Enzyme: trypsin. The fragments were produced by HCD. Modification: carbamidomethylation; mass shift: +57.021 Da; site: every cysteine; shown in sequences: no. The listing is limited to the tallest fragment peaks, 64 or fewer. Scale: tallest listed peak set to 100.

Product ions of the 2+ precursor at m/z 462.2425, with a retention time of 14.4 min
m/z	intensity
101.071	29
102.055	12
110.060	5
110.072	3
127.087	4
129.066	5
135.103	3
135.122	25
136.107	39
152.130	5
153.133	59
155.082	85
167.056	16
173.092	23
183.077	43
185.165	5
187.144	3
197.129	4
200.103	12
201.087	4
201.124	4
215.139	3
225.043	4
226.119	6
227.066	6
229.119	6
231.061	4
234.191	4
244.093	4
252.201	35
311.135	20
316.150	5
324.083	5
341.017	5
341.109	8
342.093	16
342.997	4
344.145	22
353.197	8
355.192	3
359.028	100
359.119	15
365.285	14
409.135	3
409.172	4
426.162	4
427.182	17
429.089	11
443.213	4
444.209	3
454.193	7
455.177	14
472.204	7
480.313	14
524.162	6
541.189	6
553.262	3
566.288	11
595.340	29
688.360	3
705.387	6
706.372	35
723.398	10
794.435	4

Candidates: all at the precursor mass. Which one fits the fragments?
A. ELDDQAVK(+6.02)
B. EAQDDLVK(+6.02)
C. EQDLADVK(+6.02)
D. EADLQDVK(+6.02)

Answer: B
Matches among the b and y ions: 3 for A, 8 for B, 3 for C and 5 for D.

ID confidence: high, 99%
Ions assigned: [(101.071, "immonium Q"), (102.055, "a1+"), (135.122, "y1-H2O+"), (136.107, "y1-NH3+"), (153.133, "y1+"), (173.092, "a2+"), (183.077, "b2-H2O+"), (200.103, "internal AQ"), (201.087, "b2+"), (201.124, "internal DL-CO"), (229.119, "internal DL"), (231.061, "internal DD"), (234.191, "y2-H2O+"), (244.093, "internal QD"), (252.201, "y2+"), (311.135, "b3-H2O+"), (344.145, "internal DDL"), (353.197, "y6-H2O++"), (359.119, "internal QDD"), (365.285, "y3+"), (426.162, "b4-H2O+"), (443.213, "internal DDLV"), (472.204, "internal QDDL"), (480.313, "y4+"), (541.189, "b5-H2O+"), (595.340, "y5+"), (705.387, "y6-H2O+"), (706.372, "y6-NH3+"), (723.398, "y6+"), (794.435, "y7+")]